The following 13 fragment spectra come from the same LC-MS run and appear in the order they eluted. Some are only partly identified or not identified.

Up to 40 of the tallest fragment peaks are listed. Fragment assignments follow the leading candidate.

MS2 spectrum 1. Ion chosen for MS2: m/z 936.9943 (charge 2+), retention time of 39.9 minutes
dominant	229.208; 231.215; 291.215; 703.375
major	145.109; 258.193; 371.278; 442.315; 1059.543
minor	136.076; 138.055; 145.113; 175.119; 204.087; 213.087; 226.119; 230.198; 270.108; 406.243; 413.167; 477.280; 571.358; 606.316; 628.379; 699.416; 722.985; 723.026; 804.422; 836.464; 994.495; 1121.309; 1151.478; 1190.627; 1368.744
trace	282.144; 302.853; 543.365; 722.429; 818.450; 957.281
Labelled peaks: 145.109: cleaved tag, 230.198: a1, 258.193: b1, 270.108: int(N(deam)GP), 291.215: y1, 371.278: b2, 406.243: y2, 413.167: int(PEAD), 442.315: b3, 477.280: y3, 543.365: a4, 571.358: b4, 606.316: y4, 628.379: b5, 699.416: b6, 703.375: y5, 804.422: y6, 1059.543: y9
Rank 1: (itraq4)-IIAEGAN(deam)GPTTPEADK(itraq4)
Confidence: 85%
Intensity explained: 56%
Bonds covered: 13 of 15
Protein: Glutamate dehydrogenase 1, mitochondrial (Glud1, P26443)
Stretches of unproven order: G8-T10

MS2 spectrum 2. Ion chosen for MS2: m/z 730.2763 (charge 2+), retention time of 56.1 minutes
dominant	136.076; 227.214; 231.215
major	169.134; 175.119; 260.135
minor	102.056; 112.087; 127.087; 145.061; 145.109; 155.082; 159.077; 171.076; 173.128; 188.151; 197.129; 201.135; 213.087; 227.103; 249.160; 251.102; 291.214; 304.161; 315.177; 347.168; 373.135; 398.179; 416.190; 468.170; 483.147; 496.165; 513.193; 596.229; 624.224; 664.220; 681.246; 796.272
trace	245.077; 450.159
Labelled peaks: 145.109: cleaved tag, 260.135: b1, 347.168: b2, 468.170: a3, 496.165: b3, 596.229: a4, 624.224: b4, 664.220: b5-NH3, 681.246: b5, 796.272: b6
Rank 1: (itraq4)-DSC(mmts)QGDSGGPVVC(mmts)
Confidence: 99%
Intensity explained: 19%
Bonds covered: 6 of 12
Stretches of unproven order: S7-C13

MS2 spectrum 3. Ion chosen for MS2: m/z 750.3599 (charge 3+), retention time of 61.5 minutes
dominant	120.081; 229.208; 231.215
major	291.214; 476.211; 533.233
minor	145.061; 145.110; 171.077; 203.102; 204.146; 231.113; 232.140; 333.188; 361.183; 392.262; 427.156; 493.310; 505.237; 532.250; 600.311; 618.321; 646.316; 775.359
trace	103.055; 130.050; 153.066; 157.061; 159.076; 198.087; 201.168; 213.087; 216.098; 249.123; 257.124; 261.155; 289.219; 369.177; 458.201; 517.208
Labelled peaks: 120.081: F immonium, 145.061: int(SG), 145.110: cleaved tag, 159.076: int(SA), 198.087: int(NT-H2O), 203.102: int(TT), 204.146: a1, 216.098: int(NT), 231.113: int(FT-H2O), 232.140: b1, 249.123: int(FT), 291.214: y1, 333.188: a2, 361.183: b2, 392.262: y2, 458.201: b3-H2O, 476.211: b3, 493.310: y3, 505.237: a4, 533.233: b4, 618.321: a5, 646.316: b5, 775.359: b6
Rank 1: (itraq4)-SEN(deam)GLEFTSSGSANTETTK(itraq4)
Confidence: 99%
Intensity explained: 61%
Bonds covered: 9 of 18
Protein: Non-selective voltage-gated ion channel VDAC1 (Vdac1, Q60932)
Stretches of unproven order: F7-E16

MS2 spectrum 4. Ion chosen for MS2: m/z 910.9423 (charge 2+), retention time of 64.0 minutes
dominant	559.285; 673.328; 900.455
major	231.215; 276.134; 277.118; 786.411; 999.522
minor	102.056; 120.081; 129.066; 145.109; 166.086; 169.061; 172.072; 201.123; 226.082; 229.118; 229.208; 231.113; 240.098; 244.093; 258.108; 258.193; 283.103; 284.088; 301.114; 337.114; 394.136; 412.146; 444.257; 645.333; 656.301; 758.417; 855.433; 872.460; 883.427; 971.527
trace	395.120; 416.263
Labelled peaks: 102.056: E immonium, 120.081: F immonium, 145.109: cleaved tag, 166.086: y1, 172.072: int(GN), 201.123: int(VE-CO), 226.082: int(NE-H2O), 229.118: int(VE), 240.098: int(EQ-H2O), 244.093: int(NE), 258.108: int(EQ), 258.193: b1, 276.134: y2-H2O, 277.118: y2-NH3, 283.103: int(EGN-H2O), 301.114: int(EGN), 416.263: a3, 444.257: b3, 559.285: b4, 645.333: a5, 656.301: b5-NH3, 673.328: b5, 758.417: a6, 786.411: b6, 872.460: a7, 883.427: b7-NH3, 900.455: b7, 971.527: a8, 999.522: b8
Rank 1: (itraq4)-LGEDNINVVEGNEQF
Confidence: 99%
Intensity explained: 84%
Bonds covered: 8 of 14
Protein: Serine protease 1 (PRSS1, P00760)
Stretches of unproven order: G2-E3, V9-Q14

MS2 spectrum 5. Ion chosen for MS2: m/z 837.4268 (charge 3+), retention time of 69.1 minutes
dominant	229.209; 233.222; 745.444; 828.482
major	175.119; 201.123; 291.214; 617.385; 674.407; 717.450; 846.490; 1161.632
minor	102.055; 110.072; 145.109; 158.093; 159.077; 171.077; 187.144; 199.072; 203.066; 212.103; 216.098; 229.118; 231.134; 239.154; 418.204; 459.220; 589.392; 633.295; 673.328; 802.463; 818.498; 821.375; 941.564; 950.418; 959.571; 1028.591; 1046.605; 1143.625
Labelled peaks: 102.055: E immonium, 145.109: cleaved tag, 158.093: y1-NH3, 159.077: int(TG), 175.119: y1, 201.123: int(LS), 203.066: int(SN(deam)), 216.098: int(SQ), 229.118: int(VE), 418.204: y4, 589.392: a3, 617.385: b3, 633.295: y6, 674.407: b4, 717.450: a5, 745.444: b5, 818.498: a6, 821.375: y8, 828.482: b6-H2O, 846.490: b6, 941.564: b7-H2O, 950.418: y9, 959.571: b7, 1028.591: b8-H2O, 1046.605: b8, 1143.625: b9-H2O, 1161.632: b9
Rank 1: (itraq4)-K(itraq4)AEGATLSN(deam)ATGAVESTSQAGDR
Confidence: 75%
Other candidates: (itraq4)-K(itraq4)AEGATLSNATGAVESTSQAGDR with an M+1 precursor - 10%
Either deamidation, or the instrument picked a heavier isotope.
Protein: Protein kinase C and casein kinase substrate in neurons protein 1 (Pacsin1, Q61644)

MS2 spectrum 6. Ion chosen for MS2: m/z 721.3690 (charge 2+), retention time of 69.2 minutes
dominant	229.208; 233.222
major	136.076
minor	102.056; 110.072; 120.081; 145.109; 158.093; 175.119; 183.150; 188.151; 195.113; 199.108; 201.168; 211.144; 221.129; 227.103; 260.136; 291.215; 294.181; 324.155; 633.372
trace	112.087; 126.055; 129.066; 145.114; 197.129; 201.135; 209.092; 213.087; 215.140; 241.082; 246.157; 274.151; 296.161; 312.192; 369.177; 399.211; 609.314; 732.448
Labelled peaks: 102.056: E immonium, 112.087: R-NH3 immonium, 120.081: F immonium, 145.109: cleaved tag, 158.093: y1-NH3, 175.119: y1, 260.136: b1, 633.372: y5
Rank 1: (itraq4)-DPEPPEPLTFR
Confidence: 30%

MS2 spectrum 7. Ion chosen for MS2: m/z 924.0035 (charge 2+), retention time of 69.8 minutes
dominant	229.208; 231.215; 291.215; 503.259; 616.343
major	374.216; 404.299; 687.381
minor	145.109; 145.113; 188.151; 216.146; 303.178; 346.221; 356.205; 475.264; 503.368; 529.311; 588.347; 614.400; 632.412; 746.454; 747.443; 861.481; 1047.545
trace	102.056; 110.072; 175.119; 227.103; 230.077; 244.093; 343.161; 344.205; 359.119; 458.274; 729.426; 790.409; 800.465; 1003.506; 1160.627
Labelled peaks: 102.056: E immonium, 145.109: cleaved tag, 188.151: a1, 216.146: b1, 230.077: int(N(deam)N), 244.093: int(NE), 291.215: y1, 303.178: b2, 343.161: int(NEV), 346.221: a3, 356.205: b3-H2O, 359.119: int(EN(deam)N), 374.216: b3, 404.299: y2, 475.264: a4, 503.259: b4, 503.368: y3, 588.347: a5, 614.400: y4-H2O, 616.343: b5, 632.412: y4, 687.381: b6, 729.426: y5-NH3, 746.454: y5, 800.465: b7, 861.481: y6, 1047.545: y8, 1160.627: y9
Rank 1: (itraq4)-ASAELALGEN(deam)NEVLK(itraq4)
Confidence: 60%
Other candidates: (itraq4)-ASAELALGENN(deam)EVLK(itraq4) - 35%
The doubt is over which residue is modified.
Protein: Aspartate aminotransferase, mitochondrial (Got2, P05202)

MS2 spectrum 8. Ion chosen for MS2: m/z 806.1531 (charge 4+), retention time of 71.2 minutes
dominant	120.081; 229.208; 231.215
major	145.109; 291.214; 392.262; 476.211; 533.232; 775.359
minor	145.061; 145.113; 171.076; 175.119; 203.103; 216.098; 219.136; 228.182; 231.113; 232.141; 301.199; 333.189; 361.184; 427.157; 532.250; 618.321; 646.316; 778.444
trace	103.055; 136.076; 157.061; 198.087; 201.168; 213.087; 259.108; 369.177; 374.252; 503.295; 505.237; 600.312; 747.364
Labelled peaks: 120.081: F immonium, 145.061: int(SG), 145.109: cleaved tag, 198.087: int(NT-H2O), 203.103: int(TT), 216.098: int(NT), 232.141: b1, 291.214: y1, 333.189: a2, 361.184: b2, 374.252: y2-H2O, 392.262: y2, 476.211: b3, 503.295: y3-H2O, 505.237: a4, 533.232: b4, 618.321: a5, 646.316: b5, 747.364: a6, 775.359: b6, 778.444: y6
Rank 1: (itraq4)-SEN(deam)GLEFTSSGSANTETTK(itraq4)VNGSLETK(itraq4)
Confidence: 85%
Intensity explained: 56%
Bonds covered: 9 of 26
Protein: Non-selective voltage-gated ion channel VDAC1 (Vdac1, Q60932)
Stretches of unproven order: F7-N21, G22-E25

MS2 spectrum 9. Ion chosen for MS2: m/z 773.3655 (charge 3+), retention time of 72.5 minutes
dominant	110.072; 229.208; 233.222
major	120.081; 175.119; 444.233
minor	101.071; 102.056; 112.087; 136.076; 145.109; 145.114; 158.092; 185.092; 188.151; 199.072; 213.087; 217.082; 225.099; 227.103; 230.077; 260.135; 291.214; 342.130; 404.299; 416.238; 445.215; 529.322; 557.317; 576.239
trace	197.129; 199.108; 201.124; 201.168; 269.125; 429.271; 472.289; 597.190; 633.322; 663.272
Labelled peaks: 101.071: Q immonium, 102.056: E immonium, 110.072: H immonium, 112.087: R-NH3 immonium, 120.081: F immonium, 145.109: cleaved tag, 158.092: y1-NH3, 175.119: y1, 188.151: a1, 416.238: a3, 444.233: b3, 529.322: a4, 557.317: b4, 633.322: y5
Rank 1: (itraq4)-ANNLHSGDNFQLNDSEIER with an M+1 precursor
Confidence: 20%
Other candidates: (itraq4)-ANNLHSGDN(deam)FQLNDSEIER - 20%; (itraq4)-ANNLHSGDNFQLN(deam)DSEIER - 15%
Either deamidation, or the instrument picked a heavier isotope.

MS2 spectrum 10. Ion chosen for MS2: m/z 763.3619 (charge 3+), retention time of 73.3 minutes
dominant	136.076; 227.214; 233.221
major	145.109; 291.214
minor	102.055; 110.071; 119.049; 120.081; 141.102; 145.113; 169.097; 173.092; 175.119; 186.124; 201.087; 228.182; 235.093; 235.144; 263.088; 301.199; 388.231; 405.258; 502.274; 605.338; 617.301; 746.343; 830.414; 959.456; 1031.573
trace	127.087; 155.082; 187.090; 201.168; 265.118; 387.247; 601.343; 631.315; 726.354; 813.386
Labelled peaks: 102.055: E immonium, 136.076: Y immonium, 145.109: cleaved tag, 186.124: a2, 291.214: y1, 387.247: y2-H2O, 388.231: y2-NH3, 405.258: y2, 502.274: int(DK(itraq4)N), 601.343: b4, 605.338: y4, 617.301: int(DK(itraq4)ND), 631.315: int(K(itraq4)NDE), 813.386: b6-NH3, 830.414: b6, 959.456: b7
Rank 1: NVDK(itraq4)NDEAEYVC(mmts)IAENK(itraq4)
Confidence: 90%
Intensity explained: 42%
Bonds covered: 6 of 16
Protein: Neural cell adhesion molecule 1 (Ncam1, P13595)
Stretches of unproven order: N1-K4, N5-D6, A8-I13, A14-E15

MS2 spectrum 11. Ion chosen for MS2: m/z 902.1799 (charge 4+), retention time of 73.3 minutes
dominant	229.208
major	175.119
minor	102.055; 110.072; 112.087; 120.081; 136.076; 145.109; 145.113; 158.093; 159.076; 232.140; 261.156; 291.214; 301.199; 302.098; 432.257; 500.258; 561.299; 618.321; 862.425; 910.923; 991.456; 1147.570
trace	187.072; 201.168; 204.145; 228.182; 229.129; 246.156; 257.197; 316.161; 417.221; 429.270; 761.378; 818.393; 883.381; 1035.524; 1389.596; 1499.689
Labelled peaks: 102.055: E immonium, 112.087: R-NH3 immonium, 136.076: Y immonium, 145.109: cleaved tag, 158.093: y1-NH3, 159.076: int(GT), 175.119: y1, 187.072: int(GE), 204.145: a1, 229.129: y2-NH3, 232.140: b1, 246.156: y2, 302.098: int(N(deam)GE), 316.161: y3-NH3, 417.221: b3, 432.257: y4, 500.258: b4-H2O, 561.299: y5, 618.321: int(DTK(itraq4)E), 761.378: y7, 862.425: y8, 1147.570: y10
Rank 1: (itraq4)-SQGTYSDTK(itraq4)ENGIN(deam)GELTSADRETAEEVSAR with an M+1 precursor
Confidence: 55%
Other candidates: (itraq4)-SQGTYSDTK(itraq4)EN(deam)GINGELTSADRETAEEVSAR with an M+1 precursor - 35%
Protein: Microtubule-associated protein 2 (Map2, P20357)

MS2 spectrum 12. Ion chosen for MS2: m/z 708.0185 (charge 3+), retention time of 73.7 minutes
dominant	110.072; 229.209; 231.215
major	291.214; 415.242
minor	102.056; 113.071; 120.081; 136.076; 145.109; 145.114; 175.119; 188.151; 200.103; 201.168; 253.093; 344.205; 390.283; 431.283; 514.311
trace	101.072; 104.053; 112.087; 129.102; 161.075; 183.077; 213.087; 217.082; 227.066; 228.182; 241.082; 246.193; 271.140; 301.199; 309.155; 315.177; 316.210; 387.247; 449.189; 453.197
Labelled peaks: 101.072: Q immonium, 102.056: E immonium, 104.053: M immonium, 110.072: H immonium, 136.076: Y immonium, 145.109: cleaved tag, 188.151: a1, 291.214: y1, 316.210: a2, 344.205: b2, 387.247: a3, 390.283: y2, 415.242: b3, 514.311: b4
Rank 1: (itraq4)-AQAVLEEDHYGMEDVK(itraq4)
Confidence: 50%

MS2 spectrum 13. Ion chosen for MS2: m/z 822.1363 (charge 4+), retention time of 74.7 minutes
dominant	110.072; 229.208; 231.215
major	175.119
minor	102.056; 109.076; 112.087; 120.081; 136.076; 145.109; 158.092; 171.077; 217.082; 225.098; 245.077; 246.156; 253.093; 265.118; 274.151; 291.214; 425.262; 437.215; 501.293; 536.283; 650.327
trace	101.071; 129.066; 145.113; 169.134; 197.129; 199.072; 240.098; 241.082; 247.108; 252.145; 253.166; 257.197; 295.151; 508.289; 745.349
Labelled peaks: 101.071: Q immonium, 102.056: E immonium, 110.072: H immonium, 112.087: R-NH3 immonium, 136.076: Y immonium, 145.109: cleaved tag, 158.092: y1-NH3, 169.134: int(PV-CO), 175.119: y1, 197.129: int(PV), 199.072: int(SE-H2O), 217.082: int(SE), 225.098: int(SH), 245.077: int(DE), 246.156: a1, 253.093: int(HD), 274.151: b1, 295.151: y2-NH3, 425.262: y3, 437.215: b2, 508.289: a3, 536.283: b3, 650.327: b4
Rank 1: (itraq4)-EYVNSTSEESHDEDEIRPVQQQDLHR with an M+1 precursor
Confidence: 60%

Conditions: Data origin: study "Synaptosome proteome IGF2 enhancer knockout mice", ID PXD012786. The sample under study is from Mus musculus. An enhancer in the IGF2 locus found hypomethylated in neurons of people with major psychosis was deleted in mice to test its role in dopamine function. Striatal synaptosomes from wild-type and Igf2 enhancer knockout mice (two pools of three mice per genotype) were compared by iTRAQ 4-plex quantitative proteomics. Experimental condition: strain: 129S1 background; material: striatal synaptosomes; itraq channels: wild type and Igf2 enhancer knockout striatum pools. Enzyme used for proteolysis: trypsin. The spectra were recorded on Q Exactive.